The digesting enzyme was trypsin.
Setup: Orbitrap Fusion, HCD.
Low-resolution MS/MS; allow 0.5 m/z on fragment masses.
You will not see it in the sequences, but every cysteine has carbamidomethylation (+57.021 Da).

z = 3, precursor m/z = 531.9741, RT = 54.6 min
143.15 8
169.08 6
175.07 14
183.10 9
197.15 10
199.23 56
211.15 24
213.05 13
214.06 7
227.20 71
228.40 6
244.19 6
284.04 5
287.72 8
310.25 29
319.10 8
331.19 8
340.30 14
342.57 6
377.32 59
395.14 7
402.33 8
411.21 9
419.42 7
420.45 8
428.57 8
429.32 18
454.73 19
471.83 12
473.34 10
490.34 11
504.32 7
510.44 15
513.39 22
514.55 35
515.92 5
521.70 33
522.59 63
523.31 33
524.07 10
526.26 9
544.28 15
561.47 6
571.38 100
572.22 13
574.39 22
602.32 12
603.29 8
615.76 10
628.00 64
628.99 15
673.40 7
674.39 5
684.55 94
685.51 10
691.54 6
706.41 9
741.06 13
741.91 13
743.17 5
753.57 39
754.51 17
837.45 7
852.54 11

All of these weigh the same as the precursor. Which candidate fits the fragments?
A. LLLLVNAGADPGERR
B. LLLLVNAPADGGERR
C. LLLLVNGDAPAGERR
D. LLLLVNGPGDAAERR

Answer: B (LLLLVNAPADGGERR). Count the b and y ions that match: 10 for A, 12 for B, 10 for C and 10 for D.

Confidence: 99%
Explained peaks:
m/z 175.07: y(1)
m/z 331.19: y(2)
m/z 574.39: y(5)
m/z 287.72: y(5)^2
m/z 429.32: y(8)^2
m/z 521.70: y(10)^2
m/z 571.38: y(11)^2
m/z 628.00: y(12)^2
m/z 684.55: y(13)^2
m/z 741.06: y(14)^2
m/z 227.20: b(2)
m/z 340.30: b(3)
m/z 199.23: a(2)
m/z 526.26: precursor-H2O^3